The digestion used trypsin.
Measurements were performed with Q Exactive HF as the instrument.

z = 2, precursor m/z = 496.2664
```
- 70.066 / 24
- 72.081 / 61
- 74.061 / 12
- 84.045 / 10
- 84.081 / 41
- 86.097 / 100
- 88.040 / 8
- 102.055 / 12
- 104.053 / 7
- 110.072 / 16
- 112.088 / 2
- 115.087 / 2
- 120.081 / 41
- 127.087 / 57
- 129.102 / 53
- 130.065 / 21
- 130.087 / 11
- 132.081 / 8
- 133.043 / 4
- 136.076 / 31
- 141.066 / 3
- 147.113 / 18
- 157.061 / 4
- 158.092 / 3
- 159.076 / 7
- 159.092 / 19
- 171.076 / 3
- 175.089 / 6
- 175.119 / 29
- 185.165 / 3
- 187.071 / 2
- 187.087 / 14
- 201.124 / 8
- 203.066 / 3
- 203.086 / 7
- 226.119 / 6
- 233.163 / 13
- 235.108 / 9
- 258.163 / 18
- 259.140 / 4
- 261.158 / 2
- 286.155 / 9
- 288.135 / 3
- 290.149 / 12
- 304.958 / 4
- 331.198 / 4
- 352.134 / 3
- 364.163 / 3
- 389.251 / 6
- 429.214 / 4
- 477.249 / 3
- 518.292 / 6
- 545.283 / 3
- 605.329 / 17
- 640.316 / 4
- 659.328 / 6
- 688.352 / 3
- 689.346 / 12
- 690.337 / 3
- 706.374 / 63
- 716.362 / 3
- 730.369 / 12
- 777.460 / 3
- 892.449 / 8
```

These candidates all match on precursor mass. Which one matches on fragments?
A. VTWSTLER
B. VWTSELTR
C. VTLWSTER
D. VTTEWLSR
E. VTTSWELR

The answer is VWTSELTR, option B.

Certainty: secure
Peak identities: 72.081 [imm V]; 74.061 [imm T]; 84.045 [imm E-H2O]; 86.097 [imm L/I]; 102.055 [imm E]; 112.088 [imm R-NH3]; 158.092 [y1-NH3]; 159.092 [imm W]; 175.119 [y1]; 258.163 [a2]; 259.140 [y2-NH3]; 286.155 [b2]; 288.135 [internal-WT]; 389.251 [y3]; 518.292 [y4]; 605.329 [y5]; 689.346 [y6-NH3]; 706.374 [y6]; 716.362 [b6]; 892.449 [y7]